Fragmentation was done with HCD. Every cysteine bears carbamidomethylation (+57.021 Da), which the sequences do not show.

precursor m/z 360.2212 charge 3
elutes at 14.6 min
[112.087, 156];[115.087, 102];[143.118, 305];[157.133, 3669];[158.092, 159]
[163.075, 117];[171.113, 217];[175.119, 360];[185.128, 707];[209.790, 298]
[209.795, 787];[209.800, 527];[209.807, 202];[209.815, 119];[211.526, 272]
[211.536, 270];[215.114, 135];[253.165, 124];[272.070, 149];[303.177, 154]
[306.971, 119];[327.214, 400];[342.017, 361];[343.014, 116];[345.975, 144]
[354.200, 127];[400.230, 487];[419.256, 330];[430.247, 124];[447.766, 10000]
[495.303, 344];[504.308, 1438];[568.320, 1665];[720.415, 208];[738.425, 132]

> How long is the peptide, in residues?
The peptide is 11 residues long.

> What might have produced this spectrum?
ALGLRPAPAGR, 0.99

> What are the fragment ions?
{"imm(R-17)": 112.09, "int. LG-28": 143.12, "a2": 157.13, "y1-17": 158.09, "int. LG": 171.11, "y1": 175.12, "b2": 185.13, "y2-17": 215.11, "y3": 303.18, "int. GLR": 327.21, "y7-17^2": 354.20, "y4": 400.23, "y8^2": 419.26, "y9^2": 447.77, "y10^2": 504.31, "y6": 568.32}

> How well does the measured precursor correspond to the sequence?
Compared with the calculated m/z (360.2208), the error amounts to +1.0 ppm.

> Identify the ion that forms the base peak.
Ion y9^2 is the peak at m/z 447.766: the last 9 residues (GLRPAPAGR), charge 2+.

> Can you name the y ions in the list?
y1, y3, y4, y6, y8, y9 and y10.